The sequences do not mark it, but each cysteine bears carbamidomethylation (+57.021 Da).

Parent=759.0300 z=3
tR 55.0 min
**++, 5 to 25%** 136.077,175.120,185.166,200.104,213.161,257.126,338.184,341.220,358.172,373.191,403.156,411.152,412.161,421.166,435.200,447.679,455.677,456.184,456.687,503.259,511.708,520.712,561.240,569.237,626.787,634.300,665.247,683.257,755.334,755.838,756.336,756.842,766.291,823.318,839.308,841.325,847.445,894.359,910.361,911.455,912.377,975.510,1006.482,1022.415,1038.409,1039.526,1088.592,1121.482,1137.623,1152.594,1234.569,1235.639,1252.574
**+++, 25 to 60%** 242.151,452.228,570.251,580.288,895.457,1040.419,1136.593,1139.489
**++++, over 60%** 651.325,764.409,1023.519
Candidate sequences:
#1 M(+15.99)PYSGMTGAQVIQMLAQNYR (0.90)
#2 MPYSGM(+15.99)TGAQVIQMLAQNYR (0.05)
These differ only in where the modification sits.
PTMs: oxidation on M1
Formula: C97H155N27O30S3
Monoisotopic mass: 2274.0595 Da
Bonds covered: 13 of 19
From protein: Tyrosine-protein kinase FRK (FRK, P42685)
Protein positions: 432-451
Protein's organism: Homo sapiens
Interpreted peaks (top candidate): 136.077: immonium Y, 175.120: y1, 185.166: internal VI-CO, 200.104: internal AQ, 213.161: internal VI, 242.151: internal IQ, 257.126: internal GAQ, 338.184: y2, 341.220: internal QVI, 358.172: internal TGAQ, 373.191: internal IQM, 435.200: y3-NH3, 452.228: y3, 580.288: y4, 634.300: y5-NH3, 651.325: y5, 665.247: b6-H2O, 683.257: b6, 764.409: y6, 766.291: b7-H2O, 823.318: b8-H2O, 841.325: b8, 894.359: b9-H2O, 895.457: y7, 912.377: b9, 1006.482: y8-NH3, 1022.415: b10-H2O, 1023.519: y8, 1040.419: b10, 1121.482: b11-H2O, 1136.593: y9, 1139.489: b11, 1234.569: b12-H2O, 1252.574: b12

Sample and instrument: The sample under study is from Homo sapiens. Digestion enzyme: trypsin. Fragmented using HCD.